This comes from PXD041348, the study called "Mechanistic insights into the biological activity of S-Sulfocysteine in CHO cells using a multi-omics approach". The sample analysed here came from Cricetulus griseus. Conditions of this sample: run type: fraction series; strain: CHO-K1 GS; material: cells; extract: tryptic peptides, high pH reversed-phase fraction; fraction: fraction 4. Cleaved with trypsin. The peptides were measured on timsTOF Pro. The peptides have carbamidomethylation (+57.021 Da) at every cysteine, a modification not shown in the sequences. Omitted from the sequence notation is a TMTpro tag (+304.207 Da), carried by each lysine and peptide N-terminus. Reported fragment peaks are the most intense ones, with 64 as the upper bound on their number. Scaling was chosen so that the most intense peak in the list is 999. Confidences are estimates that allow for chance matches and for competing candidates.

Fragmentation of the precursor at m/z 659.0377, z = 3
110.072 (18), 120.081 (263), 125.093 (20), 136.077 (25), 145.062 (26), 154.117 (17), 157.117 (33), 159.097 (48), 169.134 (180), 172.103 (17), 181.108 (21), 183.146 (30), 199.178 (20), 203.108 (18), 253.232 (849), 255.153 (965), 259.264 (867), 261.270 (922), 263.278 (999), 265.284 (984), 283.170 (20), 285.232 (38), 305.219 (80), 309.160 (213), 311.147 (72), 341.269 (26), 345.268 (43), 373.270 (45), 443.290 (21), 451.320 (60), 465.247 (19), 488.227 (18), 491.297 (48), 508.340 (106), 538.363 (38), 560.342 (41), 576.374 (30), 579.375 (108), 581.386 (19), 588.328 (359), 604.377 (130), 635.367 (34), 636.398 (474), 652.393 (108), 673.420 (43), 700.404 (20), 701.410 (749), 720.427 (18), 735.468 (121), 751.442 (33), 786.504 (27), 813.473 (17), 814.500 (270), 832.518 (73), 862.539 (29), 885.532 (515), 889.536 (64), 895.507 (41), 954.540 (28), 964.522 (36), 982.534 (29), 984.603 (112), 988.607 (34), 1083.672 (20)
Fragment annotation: 451.320 is y1, 652.393 is y3, 862.539 is y5, 491.297 is b1, 604.377 is b2, 751.442 is b3, 895.507 is b5, 982.534 is b6, 635.367 is y3-17, 964.522 is b6-18, 576.374 is a2, 954.540 is a6, 120.081 is Imm-F
Hits: {"WLFSGSMPINSK": "strong"}
Explained intensity: 8%
Bond coverage: 8 of 11
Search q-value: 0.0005
Neutral mass: 1974.091 Da
Stretches of unproven order: S4-G5, P8-I9, N10-S11